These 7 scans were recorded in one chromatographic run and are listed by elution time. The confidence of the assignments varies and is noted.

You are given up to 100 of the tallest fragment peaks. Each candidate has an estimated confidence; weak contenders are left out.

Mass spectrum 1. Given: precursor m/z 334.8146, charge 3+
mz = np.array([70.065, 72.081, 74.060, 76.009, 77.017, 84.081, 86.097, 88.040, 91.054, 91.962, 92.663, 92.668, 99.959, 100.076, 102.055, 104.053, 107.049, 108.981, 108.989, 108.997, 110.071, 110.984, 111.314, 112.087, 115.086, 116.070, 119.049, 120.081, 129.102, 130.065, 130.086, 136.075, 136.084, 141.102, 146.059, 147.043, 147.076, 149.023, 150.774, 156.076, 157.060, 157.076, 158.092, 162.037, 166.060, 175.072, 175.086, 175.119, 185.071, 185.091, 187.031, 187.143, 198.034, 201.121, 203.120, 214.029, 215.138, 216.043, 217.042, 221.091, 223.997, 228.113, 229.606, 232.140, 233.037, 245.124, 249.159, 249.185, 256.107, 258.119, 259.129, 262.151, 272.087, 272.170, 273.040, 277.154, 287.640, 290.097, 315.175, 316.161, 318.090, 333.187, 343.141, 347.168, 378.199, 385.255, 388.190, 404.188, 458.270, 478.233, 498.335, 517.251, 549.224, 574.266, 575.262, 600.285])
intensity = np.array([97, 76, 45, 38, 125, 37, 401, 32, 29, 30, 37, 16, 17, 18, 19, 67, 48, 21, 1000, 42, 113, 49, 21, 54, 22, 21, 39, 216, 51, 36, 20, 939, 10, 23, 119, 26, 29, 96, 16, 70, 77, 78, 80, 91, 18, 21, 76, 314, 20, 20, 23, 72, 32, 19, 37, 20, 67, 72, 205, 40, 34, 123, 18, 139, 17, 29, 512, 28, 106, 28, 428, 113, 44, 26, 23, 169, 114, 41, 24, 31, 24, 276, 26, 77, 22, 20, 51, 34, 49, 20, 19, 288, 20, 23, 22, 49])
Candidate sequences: {"SSDYFGNGR": "75%", "anything else": "25%"}
Fragment matches: 88.040 [imm. D], 112.087 [imm. R-NH3], 120.081 [imm. F], 136.075 [imm. Y], 147.076 [a2], 157.060 [b2-H2O], 158.092 [y1-NH3], 175.072 [b2], 175.119 [y1], 232.140 [y2], 272.087 [b3-H2O], 290.097 [b3]

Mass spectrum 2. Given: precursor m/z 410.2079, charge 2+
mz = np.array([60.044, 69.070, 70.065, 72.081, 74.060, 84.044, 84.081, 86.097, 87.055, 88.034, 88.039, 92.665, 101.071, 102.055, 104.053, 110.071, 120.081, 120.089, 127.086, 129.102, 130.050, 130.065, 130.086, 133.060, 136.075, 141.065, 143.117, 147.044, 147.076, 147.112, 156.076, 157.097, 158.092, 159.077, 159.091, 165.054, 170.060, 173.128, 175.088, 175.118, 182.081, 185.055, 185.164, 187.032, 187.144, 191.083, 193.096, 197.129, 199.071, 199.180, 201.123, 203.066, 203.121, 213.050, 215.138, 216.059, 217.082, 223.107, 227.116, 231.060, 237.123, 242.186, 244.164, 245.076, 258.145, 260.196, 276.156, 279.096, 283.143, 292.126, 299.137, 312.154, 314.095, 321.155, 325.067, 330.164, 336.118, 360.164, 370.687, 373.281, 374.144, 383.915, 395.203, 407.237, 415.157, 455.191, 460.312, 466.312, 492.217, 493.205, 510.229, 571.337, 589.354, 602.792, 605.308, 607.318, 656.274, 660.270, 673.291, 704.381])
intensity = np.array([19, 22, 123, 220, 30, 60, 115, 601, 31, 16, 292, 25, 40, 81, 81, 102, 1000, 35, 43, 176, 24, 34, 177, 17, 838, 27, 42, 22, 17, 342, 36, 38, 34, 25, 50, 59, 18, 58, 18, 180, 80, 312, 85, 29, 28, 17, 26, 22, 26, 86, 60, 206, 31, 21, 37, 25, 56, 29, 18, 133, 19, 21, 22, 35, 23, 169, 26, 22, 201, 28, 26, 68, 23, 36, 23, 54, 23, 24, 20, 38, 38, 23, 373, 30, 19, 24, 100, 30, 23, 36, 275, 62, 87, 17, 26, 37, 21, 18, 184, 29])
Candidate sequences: {"DDESLIK": "99%"}
Fragment matches: 60.044 [imm. S], 84.044 [imm. E-H2O], 84.081 [imm. K-NH3], 86.097 [imm. L/I], 88.039 [a1], 102.055 [imm. E], 129.102 [y1-H2O], 130.086 [y1-NH3], 147.112 [y1], 203.066 [a2], 213.050 [b2-H2O], 231.060 [b2], 242.186 [y2-H2O], 260.196 [y2], 312.154 [int ESL-H2O], 330.164 [int ESL], 373.281 [y3], 460.312 [y4], 589.354 [y5], 704.381 [y6]

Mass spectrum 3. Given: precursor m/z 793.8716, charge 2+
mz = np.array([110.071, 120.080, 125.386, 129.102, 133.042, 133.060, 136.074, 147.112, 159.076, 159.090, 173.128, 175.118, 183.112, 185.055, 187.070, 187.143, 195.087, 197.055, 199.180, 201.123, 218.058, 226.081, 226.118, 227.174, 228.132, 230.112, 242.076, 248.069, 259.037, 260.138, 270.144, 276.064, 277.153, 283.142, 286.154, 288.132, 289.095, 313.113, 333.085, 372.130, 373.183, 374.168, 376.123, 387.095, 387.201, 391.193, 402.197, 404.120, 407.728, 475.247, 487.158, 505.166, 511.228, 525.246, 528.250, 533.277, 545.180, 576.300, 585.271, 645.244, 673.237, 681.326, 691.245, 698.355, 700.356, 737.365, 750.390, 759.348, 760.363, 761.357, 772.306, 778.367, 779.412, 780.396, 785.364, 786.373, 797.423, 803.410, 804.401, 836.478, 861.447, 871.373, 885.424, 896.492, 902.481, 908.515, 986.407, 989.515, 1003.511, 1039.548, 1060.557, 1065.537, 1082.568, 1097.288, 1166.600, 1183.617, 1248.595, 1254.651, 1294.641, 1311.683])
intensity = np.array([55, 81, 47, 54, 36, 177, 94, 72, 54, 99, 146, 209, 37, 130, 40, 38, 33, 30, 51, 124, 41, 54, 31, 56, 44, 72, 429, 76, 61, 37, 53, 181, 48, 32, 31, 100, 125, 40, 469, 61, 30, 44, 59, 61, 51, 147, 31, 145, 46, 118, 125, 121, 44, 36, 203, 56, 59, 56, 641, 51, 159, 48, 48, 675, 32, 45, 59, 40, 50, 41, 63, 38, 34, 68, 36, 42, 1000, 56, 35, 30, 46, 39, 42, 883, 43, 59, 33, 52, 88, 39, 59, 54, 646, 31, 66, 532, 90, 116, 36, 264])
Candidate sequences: {"DC[+57.0215]GATWVVLGHSER": "99%"}
Fragment matches: 110.071 [imm. H], 133.042 [imm. C(cam)], 159.090 [imm. W], 175.118 [y1], 195.087 [int GH], 218.058 [int C[+57.0215]G], 230.112 [int GAT], 248.069 [a2], 260.138 [int TW-CO], 276.064 [b2], 286.154 [int WV], 288.132 [int TW], 289.095 [int C[+57.0215]GA], 333.085 [b3], 373.183 [y3-H2O], 374.168 [y3-NH3], 387.201 [int TWV], 391.193 [y3], 404.120 [b4], 487.158 [b5-H2O], 505.166 [b5], 511.228 [y4-NH3], 528.250 [y4], 533.277 [y9-NH3^2+], 585.271 [y5], 673.237 [b6-H2O], 681.326 [y6-NH3], 691.245 [b6], 698.355 [y6], 772.306 [b7-H2O], 779.412 [y7-H2O], 780.396 [y7-NH3], 785.364 [p-NH3^2+], 797.423 [y7], 871.373 [b8-H2O], 896.492 [y8], 1065.537 [y9-NH3], 1082.568 [y9], 1166.600 [y10-NH3], 1183.617 [y10], 1254.651 [y11], 1294.641 [y12-NH3], 1311.683 [y12]

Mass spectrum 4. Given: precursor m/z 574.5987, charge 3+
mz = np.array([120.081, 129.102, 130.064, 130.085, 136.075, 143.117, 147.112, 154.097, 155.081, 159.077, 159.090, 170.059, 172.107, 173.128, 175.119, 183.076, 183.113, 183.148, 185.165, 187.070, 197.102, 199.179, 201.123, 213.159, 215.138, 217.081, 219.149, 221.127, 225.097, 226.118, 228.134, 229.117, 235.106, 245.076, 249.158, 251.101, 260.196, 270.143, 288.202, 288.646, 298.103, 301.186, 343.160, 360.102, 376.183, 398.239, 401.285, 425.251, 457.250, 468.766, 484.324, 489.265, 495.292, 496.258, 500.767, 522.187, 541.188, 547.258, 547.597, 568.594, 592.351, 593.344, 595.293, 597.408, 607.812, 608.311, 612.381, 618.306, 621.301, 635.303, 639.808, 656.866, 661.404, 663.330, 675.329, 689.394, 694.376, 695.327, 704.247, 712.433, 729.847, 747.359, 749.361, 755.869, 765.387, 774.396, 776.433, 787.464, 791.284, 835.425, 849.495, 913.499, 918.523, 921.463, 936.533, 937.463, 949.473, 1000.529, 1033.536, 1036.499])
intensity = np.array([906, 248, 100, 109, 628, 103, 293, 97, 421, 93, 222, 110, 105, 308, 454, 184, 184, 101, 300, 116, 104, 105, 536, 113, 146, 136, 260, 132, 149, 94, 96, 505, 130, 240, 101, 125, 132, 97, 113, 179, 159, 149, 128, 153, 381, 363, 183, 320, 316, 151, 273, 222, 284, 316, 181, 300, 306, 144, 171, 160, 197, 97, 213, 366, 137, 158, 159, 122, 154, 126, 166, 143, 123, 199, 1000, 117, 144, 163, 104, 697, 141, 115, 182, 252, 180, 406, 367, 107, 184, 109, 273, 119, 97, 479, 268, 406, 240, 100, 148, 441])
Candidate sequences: {"QADEDYSHDLM[+15.9949]LLR": "99%"}
Fragment matches: 136.075 [imm. Y], 172.107 [a2], 175.119 [y1], 183.076 [b2-NH3], 288.202 [y2], 298.103 [b3-NH3], 401.285 [y3], 425.251 [y7-CH4SO^2+], 457.250 [y7^2+], 468.766 [y8-CH4SO^2+], 484.324 [y4-CH4SO], 500.767 [y8^2+], 522.187 [b9-H2O^2+], 541.188 [b5-H2O], 568.594 [p-H2O^3+], 597.408 [y5-CH4SO], 607.812 [y10-CH4SO^2+], 608.311 [y10-CH4SO^2+ 13C], 639.808 [y10^2+], 661.404 [y5], 695.327 [y11-H2O^2+], 704.247 [b6-H2O], 712.433 [y6-CH4SO], 776.433 [y6], 791.284 [b7-H2O], 849.495 [y7-CH4SO], 913.499 [y7], 1000.529 [y8]

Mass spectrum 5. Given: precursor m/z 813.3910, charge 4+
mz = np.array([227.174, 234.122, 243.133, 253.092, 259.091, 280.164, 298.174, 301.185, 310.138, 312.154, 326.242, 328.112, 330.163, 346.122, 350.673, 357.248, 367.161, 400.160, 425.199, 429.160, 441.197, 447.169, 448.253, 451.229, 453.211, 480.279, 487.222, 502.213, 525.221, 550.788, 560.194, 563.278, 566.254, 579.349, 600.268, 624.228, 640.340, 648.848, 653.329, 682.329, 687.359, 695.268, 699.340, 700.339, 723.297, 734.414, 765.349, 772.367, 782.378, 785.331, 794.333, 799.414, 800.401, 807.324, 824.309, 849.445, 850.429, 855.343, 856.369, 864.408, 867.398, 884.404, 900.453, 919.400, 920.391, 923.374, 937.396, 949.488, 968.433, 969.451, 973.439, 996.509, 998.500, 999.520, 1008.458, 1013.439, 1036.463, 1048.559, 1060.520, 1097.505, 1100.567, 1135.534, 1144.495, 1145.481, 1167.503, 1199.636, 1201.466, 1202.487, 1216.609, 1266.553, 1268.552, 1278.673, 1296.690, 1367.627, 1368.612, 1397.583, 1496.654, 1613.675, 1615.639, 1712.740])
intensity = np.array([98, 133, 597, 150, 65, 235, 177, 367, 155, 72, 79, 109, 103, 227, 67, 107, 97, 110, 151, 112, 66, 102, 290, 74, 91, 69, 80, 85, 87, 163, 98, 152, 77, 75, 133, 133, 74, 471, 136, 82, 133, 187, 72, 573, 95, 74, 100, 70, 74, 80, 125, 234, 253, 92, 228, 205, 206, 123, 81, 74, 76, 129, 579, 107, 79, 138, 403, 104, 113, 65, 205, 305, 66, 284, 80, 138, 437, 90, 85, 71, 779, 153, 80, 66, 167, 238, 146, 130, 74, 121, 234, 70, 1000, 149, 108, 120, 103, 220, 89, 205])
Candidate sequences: {"LESEETMVLEAHDAQGDVPVTVTVHDFPGK": "90%"}
Fragment matches: 243.133 [b2], 280.164 [int PVT-H2O], 298.174 [int PVT], 301.185 [y3], 312.154 [b3-H2O], 328.112 [int ESE-H2O], 330.163 [b3], 346.122 [int ESE], 350.673 [y6^2+], 400.160 [int HDF], 441.197 [b4-H2O], 447.169 [int SEET], 448.253 [y4], 451.229 [int LEAH], 550.788 [y10^2+], 563.278 [y5], 640.340 [y12-NH3^2+], 648.848 [y12^2+], 682.329 [y6-H2O], 700.339 [y6], 782.378 [y7-NH3], 799.414 [y7], 900.453 [y8], 919.400 [b8], 999.520 [y9], 1100.567 [y10], 1199.636 [y11], 1278.673 [y12-H2O], 1296.690 [y12]

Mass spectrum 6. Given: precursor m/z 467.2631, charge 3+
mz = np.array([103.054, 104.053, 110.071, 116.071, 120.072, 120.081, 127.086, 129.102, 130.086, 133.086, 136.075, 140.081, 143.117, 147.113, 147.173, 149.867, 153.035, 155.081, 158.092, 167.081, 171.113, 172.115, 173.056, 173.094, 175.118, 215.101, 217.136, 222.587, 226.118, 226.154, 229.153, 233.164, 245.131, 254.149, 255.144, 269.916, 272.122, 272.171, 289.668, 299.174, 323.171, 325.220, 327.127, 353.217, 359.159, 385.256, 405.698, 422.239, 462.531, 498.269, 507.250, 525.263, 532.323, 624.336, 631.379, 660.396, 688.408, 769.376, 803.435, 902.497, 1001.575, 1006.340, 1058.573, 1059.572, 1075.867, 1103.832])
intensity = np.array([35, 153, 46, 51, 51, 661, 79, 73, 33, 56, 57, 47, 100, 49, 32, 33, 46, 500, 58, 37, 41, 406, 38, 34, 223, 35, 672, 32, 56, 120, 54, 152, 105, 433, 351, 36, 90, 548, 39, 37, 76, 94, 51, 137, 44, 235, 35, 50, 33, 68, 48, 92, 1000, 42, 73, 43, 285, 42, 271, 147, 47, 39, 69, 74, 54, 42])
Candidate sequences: {"MIPGVVDGVFLPR": "99%"}
Fragment matches: 104.053 [imm. M], 120.081 [imm. F], 127.086 [int PG-CO], 155.081 [int PG], 158.092 [y1-NH3], 173.056 [int DG], 175.118 [y1], 215.101 [int VD], 217.136 [a2], 245.131 [b2], 254.149 [int PGV], 255.144 [y2-NH3], 272.122 [int VDG], 272.171 [y2], 353.217 [int PGVV], 385.256 [y3], 498.269 [b5], 525.263 [int PGVVDG], 532.323 [y4], 688.408 [y6], 803.435 [y7], 902.497 [y8], 1001.575 [y9]

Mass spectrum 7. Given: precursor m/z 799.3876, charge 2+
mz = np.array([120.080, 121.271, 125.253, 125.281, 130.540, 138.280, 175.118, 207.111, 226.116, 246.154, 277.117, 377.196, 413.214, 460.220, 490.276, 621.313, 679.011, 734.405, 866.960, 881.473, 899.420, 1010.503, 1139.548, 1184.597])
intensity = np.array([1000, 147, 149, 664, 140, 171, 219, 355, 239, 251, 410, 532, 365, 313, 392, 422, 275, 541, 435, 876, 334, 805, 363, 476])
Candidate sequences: {"[-17.0265]-QLSFEEFIMLMAR": "99%"}
Fragment matches: 120.080 [imm. F], 175.118 [y1], 207.111 [b2-H2O], 246.154 [y2], 277.117 [int FE], 377.196 [y3], 490.276 [y4], 621.313 [y5], 734.405 [y6], 881.473 [y7], 1010.503 [y8], 1139.548 [y9]

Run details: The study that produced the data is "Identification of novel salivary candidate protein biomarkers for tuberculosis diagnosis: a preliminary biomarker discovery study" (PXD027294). This sample is of Homo sapiens origin. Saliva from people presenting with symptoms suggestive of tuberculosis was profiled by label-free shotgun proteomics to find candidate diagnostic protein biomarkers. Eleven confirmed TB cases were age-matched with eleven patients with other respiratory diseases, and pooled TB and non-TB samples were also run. Salivary proteins methanol/chloroform precipitated, FASP trypsin digestion, C18 desalting; nanoLC C18 (60 min 6-40% acetonitrile gradient) on Q Exactive Orbitrap, top-10 data-dependent acquisition, positive mode. Recorded for this sample: material: saliva. The proteins had been digested by trypsin. Acquired on Q Exactive with HCD.